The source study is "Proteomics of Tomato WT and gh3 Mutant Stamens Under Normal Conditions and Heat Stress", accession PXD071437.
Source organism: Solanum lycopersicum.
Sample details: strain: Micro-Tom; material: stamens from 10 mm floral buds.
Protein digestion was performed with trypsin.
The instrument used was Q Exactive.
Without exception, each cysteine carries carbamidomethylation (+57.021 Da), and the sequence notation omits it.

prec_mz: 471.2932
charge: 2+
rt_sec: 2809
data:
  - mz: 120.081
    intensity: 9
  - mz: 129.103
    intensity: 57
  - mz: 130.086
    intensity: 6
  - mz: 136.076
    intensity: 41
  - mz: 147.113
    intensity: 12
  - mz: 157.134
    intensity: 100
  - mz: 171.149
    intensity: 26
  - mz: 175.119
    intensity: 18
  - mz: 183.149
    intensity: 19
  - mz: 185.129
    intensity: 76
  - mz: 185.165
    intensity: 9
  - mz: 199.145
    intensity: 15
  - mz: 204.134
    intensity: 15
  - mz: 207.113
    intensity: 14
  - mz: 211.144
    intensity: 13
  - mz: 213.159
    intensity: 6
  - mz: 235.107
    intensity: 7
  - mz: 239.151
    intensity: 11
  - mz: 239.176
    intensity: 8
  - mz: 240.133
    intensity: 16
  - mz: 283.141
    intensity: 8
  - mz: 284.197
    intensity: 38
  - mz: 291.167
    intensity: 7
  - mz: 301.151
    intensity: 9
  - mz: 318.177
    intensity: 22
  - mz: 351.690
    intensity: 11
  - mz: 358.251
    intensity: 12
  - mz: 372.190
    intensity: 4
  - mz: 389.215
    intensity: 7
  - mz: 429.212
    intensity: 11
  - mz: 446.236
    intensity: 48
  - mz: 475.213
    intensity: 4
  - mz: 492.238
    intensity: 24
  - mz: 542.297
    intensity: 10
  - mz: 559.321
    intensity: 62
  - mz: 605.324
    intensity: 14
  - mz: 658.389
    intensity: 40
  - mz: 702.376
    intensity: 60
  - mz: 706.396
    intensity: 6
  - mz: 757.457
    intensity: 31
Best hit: AIVVIGANGK (0.99)
Modified residues: none; Molecular formula: C42H76N12O12; Mass error: +1.4 ppm; Protein: Uncharacterized protein (A0A3Q7JDN9); Residues: 56-65
Fragment annotation: 129.10 = y1-H2O | 130.09 = y1-NH3 | 147.11 = y1 | 157.13 = a2 | 171.15 = internal VV-CO | 185.13 = b2 | 185.17 = internal IV-CO | 199.15 = internal VV | 204.13 = y2 | 213.16 = internal IV | 284.20 = b3 | 301.15 = y3-NH3 | 318.18 = y3 | 372.19 = y4-NH3 | 389.22 = y4 | 429.21 = y5-NH3 | 446.24 = y5 | 542.30 = y6-NH3 | 559.32 = y6 | 658.39 = y7 | 757.46 = y8